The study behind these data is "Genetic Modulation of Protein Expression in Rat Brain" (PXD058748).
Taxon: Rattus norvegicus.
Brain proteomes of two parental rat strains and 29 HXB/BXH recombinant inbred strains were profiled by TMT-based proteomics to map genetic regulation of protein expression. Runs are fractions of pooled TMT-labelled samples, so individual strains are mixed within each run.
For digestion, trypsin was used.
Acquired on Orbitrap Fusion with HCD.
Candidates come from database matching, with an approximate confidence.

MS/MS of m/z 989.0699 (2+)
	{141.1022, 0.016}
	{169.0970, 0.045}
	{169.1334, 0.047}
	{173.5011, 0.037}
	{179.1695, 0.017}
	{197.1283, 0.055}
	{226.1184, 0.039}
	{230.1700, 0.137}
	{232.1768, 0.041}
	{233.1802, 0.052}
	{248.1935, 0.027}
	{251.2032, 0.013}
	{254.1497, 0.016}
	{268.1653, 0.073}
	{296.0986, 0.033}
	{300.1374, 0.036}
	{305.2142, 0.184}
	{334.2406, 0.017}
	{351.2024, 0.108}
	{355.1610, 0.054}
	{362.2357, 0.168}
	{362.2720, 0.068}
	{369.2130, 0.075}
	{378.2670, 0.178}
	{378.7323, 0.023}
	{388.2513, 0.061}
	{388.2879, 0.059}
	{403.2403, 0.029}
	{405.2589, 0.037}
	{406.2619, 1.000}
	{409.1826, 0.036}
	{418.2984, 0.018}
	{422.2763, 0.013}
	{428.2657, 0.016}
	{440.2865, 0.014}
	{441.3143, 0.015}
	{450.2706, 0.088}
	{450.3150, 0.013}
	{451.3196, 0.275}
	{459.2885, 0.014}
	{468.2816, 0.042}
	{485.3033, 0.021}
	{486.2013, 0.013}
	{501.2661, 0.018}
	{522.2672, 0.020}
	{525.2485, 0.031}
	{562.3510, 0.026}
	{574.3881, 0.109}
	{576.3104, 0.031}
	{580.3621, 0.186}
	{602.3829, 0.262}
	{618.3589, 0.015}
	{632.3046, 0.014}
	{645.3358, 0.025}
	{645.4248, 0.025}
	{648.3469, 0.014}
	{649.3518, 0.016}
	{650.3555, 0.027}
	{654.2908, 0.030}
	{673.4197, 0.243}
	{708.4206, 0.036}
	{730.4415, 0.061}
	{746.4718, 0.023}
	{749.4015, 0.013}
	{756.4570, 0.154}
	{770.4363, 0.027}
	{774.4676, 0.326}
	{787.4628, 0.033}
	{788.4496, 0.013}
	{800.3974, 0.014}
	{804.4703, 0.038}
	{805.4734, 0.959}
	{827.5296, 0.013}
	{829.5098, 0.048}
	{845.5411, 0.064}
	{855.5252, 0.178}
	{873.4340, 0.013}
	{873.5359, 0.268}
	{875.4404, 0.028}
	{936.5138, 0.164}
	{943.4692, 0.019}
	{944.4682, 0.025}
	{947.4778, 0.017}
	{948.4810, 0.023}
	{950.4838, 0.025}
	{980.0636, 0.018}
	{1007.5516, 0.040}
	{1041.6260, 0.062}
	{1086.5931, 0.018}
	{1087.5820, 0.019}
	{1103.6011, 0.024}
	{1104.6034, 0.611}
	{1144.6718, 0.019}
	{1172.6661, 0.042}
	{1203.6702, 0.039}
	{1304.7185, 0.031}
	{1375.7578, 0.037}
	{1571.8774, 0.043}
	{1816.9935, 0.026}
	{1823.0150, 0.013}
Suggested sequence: [TMTpro]-TPVATVPAMPQEK[TMTpro] [0.99]
Molecular formula: C76[13C]14H151N17[15N]4O25S; Matched intensity: 78%; Backbone bonds with an ion: 11 of 12; Precursor neutral mass: 1976.125 Da; Residues whose order the peaks leave open: P2-V3
Fragment ions:
int(PA-CO): 141.1022
int(PA): 169.0970
int(PV-CO): 169.1334
int(PV): 197.1283
int(PQ): 226.1184
int(PVA): 268.1653
int(PAM): 300.1374
tag ion: 305.2142
int(PQE): 355.1610
int(PVAT): 369.2130
a(1): 378.2670
b(1): 406.2619
y(1): 451.3196
int(PVATV): 468.2816
b(2)-H2O: 485.3033
int(MPQE): 486.2013
int(PAMPQ): 525.2485
y(2)-H2O: 562.3510
a(3): 574.3881
y(2): 580.3621
b(3): 602.3829
a(4): 645.4248
int(PAMPQE): 654.2908
b(4): 673.4197
y(3): 708.4206
a(5): 746.4718
b(5)-H2O: 756.4570
b(5): 774.4676
y(4)-H2O: 787.4628
y(4)-NH3: 788.4496
y(4): 805.4734
a(6): 845.5411
b(6)-H2O: 855.5252
b(6): 873.5359
y(5): 936.5138
precursor-H2O++: 980.0636
y(6): 1007.5516
b(8): 1041.6260
y(7)-H2O: 1086.5931
y(7)-NH3: 1087.5820
y(7): 1104.6034
a(9): 1144.6718
b(9): 1172.6661
y(8): 1203.6702
y(9): 1304.7185
y(10): 1375.7578
y(12): 1571.8774